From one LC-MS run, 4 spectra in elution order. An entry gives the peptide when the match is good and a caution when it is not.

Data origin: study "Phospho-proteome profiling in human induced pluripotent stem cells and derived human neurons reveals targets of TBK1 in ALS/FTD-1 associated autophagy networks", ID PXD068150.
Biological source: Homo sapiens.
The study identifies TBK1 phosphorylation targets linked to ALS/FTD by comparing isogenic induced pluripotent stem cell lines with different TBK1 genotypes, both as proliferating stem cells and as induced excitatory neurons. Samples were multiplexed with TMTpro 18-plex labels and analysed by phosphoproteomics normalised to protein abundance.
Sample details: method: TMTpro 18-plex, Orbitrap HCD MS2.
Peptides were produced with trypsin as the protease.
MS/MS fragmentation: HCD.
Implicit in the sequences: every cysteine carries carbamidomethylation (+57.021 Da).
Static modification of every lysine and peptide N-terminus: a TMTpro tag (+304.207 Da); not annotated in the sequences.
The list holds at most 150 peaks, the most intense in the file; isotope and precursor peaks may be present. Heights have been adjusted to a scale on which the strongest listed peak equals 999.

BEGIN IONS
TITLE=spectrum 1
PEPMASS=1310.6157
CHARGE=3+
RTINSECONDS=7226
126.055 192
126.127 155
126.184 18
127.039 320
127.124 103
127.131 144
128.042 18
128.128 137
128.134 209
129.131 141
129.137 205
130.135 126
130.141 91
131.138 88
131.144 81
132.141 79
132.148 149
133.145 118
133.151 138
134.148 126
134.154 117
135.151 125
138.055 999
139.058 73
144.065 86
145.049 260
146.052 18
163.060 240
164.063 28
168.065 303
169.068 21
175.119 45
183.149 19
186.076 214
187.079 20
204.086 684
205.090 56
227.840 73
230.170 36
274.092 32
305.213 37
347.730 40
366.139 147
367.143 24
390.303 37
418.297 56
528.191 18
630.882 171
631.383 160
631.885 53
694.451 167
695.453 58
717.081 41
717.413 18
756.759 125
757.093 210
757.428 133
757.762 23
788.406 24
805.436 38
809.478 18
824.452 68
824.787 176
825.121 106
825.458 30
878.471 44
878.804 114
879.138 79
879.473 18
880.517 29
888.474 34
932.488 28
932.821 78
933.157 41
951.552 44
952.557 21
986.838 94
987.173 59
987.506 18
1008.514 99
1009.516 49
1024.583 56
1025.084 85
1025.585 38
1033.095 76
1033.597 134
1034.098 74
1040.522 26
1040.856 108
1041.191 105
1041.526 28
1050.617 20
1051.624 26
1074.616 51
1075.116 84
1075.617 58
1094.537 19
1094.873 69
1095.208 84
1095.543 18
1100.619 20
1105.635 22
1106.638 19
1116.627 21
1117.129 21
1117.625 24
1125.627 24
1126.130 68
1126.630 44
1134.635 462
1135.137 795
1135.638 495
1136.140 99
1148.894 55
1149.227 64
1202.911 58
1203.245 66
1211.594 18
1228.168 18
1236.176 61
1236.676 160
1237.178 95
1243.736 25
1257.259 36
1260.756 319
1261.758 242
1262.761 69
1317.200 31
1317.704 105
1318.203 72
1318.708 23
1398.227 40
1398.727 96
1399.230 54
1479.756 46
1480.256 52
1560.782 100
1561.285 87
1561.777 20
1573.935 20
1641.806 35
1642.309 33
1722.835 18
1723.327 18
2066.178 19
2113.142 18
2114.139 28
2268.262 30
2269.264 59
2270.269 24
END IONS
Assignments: y1 +R 175.12, y3 +SK 694.45, y3^2 347.73, y4 +D 809.48, y5 +A 880.52, y6 +A 951.55, y7 +V 1050.62, y9 +PI 1260.76, y9^2 630.88, y13^2 824.45, b1 +L 418.30, b5 805.44, y7-NH3 1033.60, y9-NH3 1243.74, b5-NH3 788.41, a1 390.30, HexNAc fragment 138.06, HexNAc fragment 144.07, HexNAc-2H2O 168.07, HexNAc-H2O 186.08, HexNAc 204.09, HexHexNAc 366.14, Hex2HexNAc 528.19, Y1^3 756.76, Y3^3 878.47, Y4^3 932.49, Y0^2 1033.10, Y1^2 1134.64, Y2^2 1236.18, Y3^2 1317.20, Y4^2 1398.23, Y1 2268.26, whole tag 305.21, reporter ion 126.13, reporter ion 127.12, reporter ion 127.13, reporter ion 128.13, reporter ion 128.13, reporter ion 129.13, reporter ion 129.14, reporter ion 130.14, reporter ion 130.14, reporter ion 131.14, reporter ion 131.14, reporter ion 132.14, reporter ion 132.15, reporter ion 133.15, reporter ion 133.15, reporter ion 134.15, reporter ion 134.15, reporter ion 135.15, HexNAc fragment 13C 139.06, HexNAc-2H2O 13C 169.07, HexNAc-H2O 13C 187.08, HexNAc 13C 205.09, HexHexNAc 13C 367.14, y9^2 13C 631.38, y9^2 13C2 631.89, y3 13C 695.45, Y1^3 13C 757.09, Y1^3 13C2 757.43, Y1^3 13C3 757.76, Y3^3 13C 878.80, Y3^3 13C2 879.14, Y3^3 13C3 879.47, Y4^3 13C 932.82, Y4^3 13C2 933.16, y6 13C 952.56, y7 13C 1051.62, Y1^2 13C 1135.14, Y1^2 13C2 1135.64, Y1^2 13C3 1136.14, Y2^2 13C 1236.68, Y2^2 13C2 1237.18, y9 13C 1261.76, y9 13C2 1262.76, Y4^2 13C 1398.73, Y4^2 13C2 1399.23, Y1 13C 2269.26, Y1 13C2 2270.27
Suggested sequence: LNGTDPIVAADSKR, glycosylated (about 1865 Da of glycan, composition uncertain) [probable, 90%]
Precursor neutral mass: 3928.825 Da

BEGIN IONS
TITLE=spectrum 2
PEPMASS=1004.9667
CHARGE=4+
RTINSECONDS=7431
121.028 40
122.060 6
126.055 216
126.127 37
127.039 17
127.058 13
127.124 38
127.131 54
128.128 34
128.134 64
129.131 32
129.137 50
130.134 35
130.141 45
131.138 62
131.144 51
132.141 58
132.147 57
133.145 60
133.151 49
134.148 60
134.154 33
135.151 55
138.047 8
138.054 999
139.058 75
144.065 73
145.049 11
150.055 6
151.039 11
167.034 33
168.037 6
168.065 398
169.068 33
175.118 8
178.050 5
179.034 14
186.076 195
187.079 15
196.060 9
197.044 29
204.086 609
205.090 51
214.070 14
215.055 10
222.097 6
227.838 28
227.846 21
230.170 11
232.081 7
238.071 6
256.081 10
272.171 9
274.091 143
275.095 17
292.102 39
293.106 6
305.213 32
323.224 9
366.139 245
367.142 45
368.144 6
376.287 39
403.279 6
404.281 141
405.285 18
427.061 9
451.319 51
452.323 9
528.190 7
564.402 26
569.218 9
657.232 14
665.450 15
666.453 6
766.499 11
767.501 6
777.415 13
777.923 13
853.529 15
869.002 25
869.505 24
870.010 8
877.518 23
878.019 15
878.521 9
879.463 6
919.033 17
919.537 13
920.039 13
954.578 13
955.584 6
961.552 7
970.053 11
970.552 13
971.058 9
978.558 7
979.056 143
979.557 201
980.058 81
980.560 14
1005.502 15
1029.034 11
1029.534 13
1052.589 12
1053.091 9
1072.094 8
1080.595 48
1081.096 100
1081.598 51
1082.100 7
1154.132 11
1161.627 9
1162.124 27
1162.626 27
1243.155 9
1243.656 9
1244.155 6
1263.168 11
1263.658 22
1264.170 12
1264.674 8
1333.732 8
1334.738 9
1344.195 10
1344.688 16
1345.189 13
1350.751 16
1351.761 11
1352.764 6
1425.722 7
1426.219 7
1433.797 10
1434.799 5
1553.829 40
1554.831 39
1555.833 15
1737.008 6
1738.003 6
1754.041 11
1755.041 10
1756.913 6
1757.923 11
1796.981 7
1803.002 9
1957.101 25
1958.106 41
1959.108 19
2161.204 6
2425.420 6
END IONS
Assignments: y1 +K 451.32, y2 +L 564.40, y3 +T 665.45, y4 +T 766.50, y5 +S 853.53, y6 +T 954.58, y10 1350.75, b1 +V 404.28, a1 376.29, HexNAc fragment 138.05, HexNAc fragment 144.07, HexNAc-2H2O 168.07, HexNAc-H2O 186.08, HexNAc 204.09, NeuAc-H2O 274.09, NeuAc 292.10, HexHexNAc 366.14, HexHexNAcNeuAc 657.23, Y0^2 877.52, Y1^2 979.06, Y2^2 1080.60, Y1 1957.10, whole tag 305.21, reporter ion 126.13, reporter ion 127.12, reporter ion 127.13, reporter ion 128.13, reporter ion 128.13, reporter ion 129.13, reporter ion 129.14, reporter ion 130.13, reporter ion 130.14, reporter ion 131.14, reporter ion 131.14, reporter ion 132.14, reporter ion 132.15, reporter ion 133.15, reporter ion 133.15, reporter ion 134.15, reporter ion 134.15, reporter ion 135.15, HexNAc fragment 13C 139.06, HexNAc-2H2O 13C 169.07, HexNAc-H2O 13C 187.08, HexNAc 13C 205.09, NeuAc-H2O 13C 275.10, NeuAc 13C 293.11, HexHexNAc 13C 367.14, HexHexNAc 13C2 368.14, b1 13C 405.29, y1 13C 452.32, y3 13C 666.45, y4 13C 767.50, Y0^2 13C 878.02, Y0^2 13C2 878.52, y6 13C 955.58, Y1^2 13C 979.56, Y1^2 13C2 980.06, Y1^2 13C3 980.56, Y2^2 13C 1081.10, Y2^2 13C2 1081.60, Y2^2 13C3 1082.10, y10 13C 1351.76, y10 13C2 1352.76, Y1 13C 1958.11, Y1 13C2 1959.11
Suggested sequence: VPGNQTSTTLK with an N-glycan of about 2263 Da, composition not settled [probable, 90%]
Precursor neutral mass: 4015.838 Da

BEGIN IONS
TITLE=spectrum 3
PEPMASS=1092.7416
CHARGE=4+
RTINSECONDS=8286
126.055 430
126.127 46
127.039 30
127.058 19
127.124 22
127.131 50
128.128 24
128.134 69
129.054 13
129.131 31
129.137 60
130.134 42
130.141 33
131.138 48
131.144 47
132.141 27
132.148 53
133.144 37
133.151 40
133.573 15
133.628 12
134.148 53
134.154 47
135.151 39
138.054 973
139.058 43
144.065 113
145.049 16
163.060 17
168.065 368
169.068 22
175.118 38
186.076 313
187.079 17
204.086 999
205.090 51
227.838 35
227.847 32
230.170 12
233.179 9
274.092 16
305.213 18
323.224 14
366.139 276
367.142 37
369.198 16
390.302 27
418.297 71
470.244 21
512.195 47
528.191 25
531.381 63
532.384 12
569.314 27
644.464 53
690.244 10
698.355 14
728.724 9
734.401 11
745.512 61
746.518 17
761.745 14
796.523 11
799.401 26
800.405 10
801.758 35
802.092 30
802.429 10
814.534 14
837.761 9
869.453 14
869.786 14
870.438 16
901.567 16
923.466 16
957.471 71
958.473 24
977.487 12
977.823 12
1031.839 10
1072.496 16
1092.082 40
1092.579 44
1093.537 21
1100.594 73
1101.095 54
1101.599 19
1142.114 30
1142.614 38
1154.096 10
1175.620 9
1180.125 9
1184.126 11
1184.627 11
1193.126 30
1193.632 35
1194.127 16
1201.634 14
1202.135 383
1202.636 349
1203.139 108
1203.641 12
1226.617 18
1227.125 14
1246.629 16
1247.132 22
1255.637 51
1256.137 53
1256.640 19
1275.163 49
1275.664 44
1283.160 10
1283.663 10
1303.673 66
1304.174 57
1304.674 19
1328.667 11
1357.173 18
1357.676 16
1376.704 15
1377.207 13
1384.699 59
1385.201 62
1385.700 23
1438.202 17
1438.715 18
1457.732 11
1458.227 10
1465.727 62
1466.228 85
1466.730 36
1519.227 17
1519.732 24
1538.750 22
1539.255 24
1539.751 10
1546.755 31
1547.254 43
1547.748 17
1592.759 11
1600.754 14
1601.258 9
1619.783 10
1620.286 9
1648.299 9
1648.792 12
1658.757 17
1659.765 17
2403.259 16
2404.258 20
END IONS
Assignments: none made
Suggested sequence: unidentified
Precursor neutral mass: 4366.937 Da

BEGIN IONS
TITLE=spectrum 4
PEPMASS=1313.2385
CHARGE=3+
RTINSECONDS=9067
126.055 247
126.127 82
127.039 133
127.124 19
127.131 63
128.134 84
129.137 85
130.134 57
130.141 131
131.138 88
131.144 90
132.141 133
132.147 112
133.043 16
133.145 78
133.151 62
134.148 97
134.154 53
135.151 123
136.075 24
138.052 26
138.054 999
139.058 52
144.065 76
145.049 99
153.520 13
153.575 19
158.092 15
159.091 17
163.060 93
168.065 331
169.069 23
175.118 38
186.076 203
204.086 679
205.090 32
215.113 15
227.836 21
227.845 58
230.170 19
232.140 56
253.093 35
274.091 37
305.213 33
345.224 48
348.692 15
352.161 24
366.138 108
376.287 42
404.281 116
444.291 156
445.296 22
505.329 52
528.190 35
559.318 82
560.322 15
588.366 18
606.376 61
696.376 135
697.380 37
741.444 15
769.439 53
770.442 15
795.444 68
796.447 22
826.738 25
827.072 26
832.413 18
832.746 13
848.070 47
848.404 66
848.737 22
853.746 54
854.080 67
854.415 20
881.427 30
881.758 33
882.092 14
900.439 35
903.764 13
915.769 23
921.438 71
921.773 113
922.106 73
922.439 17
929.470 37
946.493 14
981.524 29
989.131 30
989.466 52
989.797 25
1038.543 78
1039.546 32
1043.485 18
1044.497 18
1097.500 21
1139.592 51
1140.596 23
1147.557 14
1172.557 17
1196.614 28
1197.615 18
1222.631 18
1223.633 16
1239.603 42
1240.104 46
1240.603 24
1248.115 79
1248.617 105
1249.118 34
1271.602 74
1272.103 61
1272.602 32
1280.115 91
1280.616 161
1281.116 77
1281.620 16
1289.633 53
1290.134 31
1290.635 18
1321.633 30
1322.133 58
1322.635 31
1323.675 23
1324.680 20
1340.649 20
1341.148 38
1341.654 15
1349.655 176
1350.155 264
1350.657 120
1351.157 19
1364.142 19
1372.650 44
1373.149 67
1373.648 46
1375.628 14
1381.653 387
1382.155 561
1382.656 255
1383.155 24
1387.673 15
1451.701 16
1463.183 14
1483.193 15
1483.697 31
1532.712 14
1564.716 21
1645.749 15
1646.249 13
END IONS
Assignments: y1 +R 175.12, y2 +G 232.14, y3 +L 345.22, y4 +V 444.29, y5 +D 559.32, y6 +H 696.38, y6^2 348.69, y7 +V 795.44, y8 +W 981.52, y9 +G 1038.54, y10 +T 1139.59, y12 +TM[Oxidation] 1387.67, b1 +V 404.28, b2 +T 505.33, b3 +T 606.38, b4 +Y 769.44, b5 +C 929.47, b7 +NE 1172.56, y1-NH3 158.09, y2-NH3 215.11, y11-CH4SO 1222.63, y12-CH4SO 1323.68, b3-H2O 588.37, a1 376.29, a4 741.44, HexNAc fragment 138.05, HexNAc fragment 144.07, HexNAc-2H2O 168.07, HexNAc-H2O 186.08, HexNAc 204.09, HexHexNAc 366.14, Hex2HexNAc 528.19, Y0^3 853.75, Y1^3 921.44, Y2^3 989.13, Y0^2 1280.12, Y1^2 1381.65, Y2^2 1483.19, int(HD) 253.09, int(VHD) 352.16, immonium C(cam) 133.04, immonium Y 136.08, immonium W 159.09, whole tag 305.21, reporter ion 126.13, reporter ion 127.12, reporter ion 127.13, reporter ion 128.13, reporter ion 129.14, reporter ion 130.13, reporter ion 130.14, reporter ion 131.14, reporter ion 131.14, reporter ion 132.14, reporter ion 132.15, reporter ion 133.15, reporter ion 133.15, reporter ion 134.15, reporter ion 134.15, reporter ion 135.15, HexNAc fragment 13C 139.06, HexNAc-2H2O 13C 169.07, HexNAc 13C 205.09, y4 13C 445.30, y5 13C 560.32, y6 13C 697.38, b4 13C 770.44, y7 13C 796.45, Y0^3 13C 854.08, Y0^3 13C2 854.42, Y1^3 13C 921.77, Y1^3 13C2 922.11, Y1^3 13C3 922.44, Y2^3 13C 989.47, Y2^3 13C2 989.80, y9 13C 1039.55, y10 13C 1140.60, y11-CH4SO 13C 1223.63, Y0^2 13C 1280.62, Y0^2 13C2 1281.12, Y0^2 13C3 1281.62, y12-CH4SO 13C 1324.68, Y1^2 13C 1382.16, Y1^2 13C2 1382.66, Y1^2 13C3 1383.16, Y2^2 13C 1483.70
Suggested sequence: VTTYCN[Glycan:HexNAc2Hex6]ETM[Oxidation]TGWVHDVLGR [probable, 90%]
Formula: C156[13C]7H258N30[15N]2O75S2
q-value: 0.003
Precursor neutral mass: 3936.694 Da